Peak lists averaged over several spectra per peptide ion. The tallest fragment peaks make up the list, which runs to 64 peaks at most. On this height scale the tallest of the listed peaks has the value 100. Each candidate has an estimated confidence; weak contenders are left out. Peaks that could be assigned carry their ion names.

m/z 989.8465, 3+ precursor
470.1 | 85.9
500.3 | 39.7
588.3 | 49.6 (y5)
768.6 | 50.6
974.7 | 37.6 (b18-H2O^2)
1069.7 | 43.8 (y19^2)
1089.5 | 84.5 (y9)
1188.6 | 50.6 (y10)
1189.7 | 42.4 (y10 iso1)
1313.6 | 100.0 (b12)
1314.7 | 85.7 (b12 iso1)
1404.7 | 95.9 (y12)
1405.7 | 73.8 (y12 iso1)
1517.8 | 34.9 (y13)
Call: FPDGLYHLTGLVHISEVSWDLVQDVK, very likely, 90%
Explained intensity: 80%

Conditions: Source organism: Zea mays. Ion dissociation was performed by HCD. Fragment masses are of low resolution, good to about 0.5 m/z.